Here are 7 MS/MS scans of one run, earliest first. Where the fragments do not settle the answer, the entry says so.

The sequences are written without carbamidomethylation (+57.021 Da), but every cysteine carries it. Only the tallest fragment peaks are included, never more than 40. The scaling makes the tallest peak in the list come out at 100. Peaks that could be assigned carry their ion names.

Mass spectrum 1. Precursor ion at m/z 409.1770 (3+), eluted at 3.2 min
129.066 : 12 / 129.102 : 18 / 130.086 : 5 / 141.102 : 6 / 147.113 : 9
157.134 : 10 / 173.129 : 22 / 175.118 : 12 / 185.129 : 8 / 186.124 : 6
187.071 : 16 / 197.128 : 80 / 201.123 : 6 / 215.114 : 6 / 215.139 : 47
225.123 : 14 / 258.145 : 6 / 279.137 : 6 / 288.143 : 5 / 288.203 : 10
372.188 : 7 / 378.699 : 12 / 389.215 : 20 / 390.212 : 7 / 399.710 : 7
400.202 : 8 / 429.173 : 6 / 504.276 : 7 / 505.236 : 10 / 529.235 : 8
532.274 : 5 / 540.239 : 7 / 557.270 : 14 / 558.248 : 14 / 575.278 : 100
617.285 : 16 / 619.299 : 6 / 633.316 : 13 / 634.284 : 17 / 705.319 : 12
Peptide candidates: unidentified
Neutral mass: 1224.509 Da

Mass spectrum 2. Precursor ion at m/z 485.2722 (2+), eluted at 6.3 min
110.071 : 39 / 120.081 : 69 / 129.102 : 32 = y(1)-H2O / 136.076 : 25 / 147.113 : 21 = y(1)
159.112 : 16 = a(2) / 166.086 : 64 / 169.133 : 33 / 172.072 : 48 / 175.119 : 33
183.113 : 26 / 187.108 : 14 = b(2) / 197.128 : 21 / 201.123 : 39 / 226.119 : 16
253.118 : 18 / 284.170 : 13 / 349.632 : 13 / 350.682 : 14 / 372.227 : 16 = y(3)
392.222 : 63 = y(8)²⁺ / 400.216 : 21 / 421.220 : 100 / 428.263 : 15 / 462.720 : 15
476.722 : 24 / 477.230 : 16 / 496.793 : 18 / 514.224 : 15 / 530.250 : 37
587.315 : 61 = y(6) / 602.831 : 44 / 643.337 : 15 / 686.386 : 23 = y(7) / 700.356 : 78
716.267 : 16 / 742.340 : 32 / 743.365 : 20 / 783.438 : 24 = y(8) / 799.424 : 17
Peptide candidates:
1) VSPVSGAPQK [90%]
Neutral mass: 968.530 Da

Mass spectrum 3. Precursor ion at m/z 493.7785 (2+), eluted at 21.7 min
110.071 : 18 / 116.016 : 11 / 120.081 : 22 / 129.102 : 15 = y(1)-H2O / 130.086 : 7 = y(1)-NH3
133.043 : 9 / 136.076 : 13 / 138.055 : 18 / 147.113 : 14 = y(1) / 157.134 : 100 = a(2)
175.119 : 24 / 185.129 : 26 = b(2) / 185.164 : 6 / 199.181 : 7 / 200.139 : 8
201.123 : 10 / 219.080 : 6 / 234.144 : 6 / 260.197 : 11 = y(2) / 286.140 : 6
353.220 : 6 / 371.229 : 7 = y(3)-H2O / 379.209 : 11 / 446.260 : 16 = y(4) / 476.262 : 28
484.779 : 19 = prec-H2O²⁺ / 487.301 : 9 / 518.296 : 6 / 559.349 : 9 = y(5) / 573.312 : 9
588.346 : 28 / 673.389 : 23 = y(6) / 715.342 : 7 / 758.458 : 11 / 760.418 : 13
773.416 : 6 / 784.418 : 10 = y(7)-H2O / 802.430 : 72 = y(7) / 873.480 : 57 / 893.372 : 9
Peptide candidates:
1) AIENIGEIK [95%]
Neutral mass: 985.542 Da
Looks chimeric with: AM(+15.99)CCADLTHCCPPGFR (4+), giving 175.119 y(1); 219.080 b(2); 379.209 y(3); 476.262 y(4); 573.312 y(5); 893.372 y(7)

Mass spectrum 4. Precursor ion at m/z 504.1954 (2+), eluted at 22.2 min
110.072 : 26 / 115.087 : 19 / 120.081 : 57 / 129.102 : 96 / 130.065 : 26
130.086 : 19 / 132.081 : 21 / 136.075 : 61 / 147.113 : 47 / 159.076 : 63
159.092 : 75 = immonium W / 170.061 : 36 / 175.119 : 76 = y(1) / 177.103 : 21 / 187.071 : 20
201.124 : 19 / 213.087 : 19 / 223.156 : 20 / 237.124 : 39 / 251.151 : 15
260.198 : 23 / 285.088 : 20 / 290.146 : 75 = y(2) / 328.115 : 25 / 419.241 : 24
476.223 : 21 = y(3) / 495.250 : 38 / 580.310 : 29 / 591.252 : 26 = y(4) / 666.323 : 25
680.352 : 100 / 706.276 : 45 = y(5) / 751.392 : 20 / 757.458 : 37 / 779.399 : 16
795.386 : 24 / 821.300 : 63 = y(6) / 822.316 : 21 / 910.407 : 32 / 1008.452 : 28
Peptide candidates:
1) WDDDWDR [98%]
Neutral mass: 1006.376 Da

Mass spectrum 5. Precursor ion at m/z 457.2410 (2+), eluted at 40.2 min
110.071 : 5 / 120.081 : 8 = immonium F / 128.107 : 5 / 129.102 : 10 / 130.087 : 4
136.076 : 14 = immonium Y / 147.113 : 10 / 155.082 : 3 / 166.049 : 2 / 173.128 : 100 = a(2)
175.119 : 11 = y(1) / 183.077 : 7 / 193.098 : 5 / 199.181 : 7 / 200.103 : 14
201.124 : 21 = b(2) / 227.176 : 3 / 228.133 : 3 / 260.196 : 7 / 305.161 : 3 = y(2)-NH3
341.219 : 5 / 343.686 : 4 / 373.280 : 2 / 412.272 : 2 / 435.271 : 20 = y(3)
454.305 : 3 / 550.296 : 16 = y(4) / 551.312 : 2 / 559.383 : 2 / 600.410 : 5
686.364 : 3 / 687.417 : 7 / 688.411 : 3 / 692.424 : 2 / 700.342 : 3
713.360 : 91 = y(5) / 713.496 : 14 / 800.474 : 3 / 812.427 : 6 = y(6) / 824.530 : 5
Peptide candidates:
1) TVYDIFR [90%]
Neutral mass: 912.467 Da

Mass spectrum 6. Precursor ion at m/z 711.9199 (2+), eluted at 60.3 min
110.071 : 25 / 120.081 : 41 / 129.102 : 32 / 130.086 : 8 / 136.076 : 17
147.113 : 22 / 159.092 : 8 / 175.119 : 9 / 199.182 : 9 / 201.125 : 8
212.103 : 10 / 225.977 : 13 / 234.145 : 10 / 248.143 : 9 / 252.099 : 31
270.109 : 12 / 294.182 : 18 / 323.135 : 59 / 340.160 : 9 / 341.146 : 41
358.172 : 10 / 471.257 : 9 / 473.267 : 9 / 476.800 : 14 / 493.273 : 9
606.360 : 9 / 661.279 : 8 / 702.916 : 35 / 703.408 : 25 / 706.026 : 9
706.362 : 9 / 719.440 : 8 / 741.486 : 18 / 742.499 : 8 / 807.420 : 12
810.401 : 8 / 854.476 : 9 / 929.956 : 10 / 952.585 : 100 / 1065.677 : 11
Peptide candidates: no confident match
Neutral mass: 1421.825 Da

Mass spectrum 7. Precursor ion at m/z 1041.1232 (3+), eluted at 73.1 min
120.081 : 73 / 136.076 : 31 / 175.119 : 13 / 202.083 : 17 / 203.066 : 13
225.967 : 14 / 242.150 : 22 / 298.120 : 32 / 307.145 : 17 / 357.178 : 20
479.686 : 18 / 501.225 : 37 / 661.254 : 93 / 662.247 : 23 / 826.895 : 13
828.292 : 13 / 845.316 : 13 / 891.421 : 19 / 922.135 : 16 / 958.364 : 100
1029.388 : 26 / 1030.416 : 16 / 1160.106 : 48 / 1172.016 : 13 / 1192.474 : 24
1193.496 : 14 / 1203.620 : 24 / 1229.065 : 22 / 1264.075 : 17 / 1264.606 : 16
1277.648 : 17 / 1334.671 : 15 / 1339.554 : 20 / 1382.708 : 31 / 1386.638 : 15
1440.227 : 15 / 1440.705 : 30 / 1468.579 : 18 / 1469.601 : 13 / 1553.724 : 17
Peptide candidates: no peptide assigned
Neutral mass: 3120.348 Da

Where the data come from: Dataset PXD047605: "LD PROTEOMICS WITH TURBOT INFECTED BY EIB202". Derived from Scophthalmus maximus. Recorded for this sample: material: liver lipid droplets; time: 48 hours post-injection; treatment: PBS injection (control). The digest was prepared with trypsin. Run on Q Exactive HF, fragmented with HCD.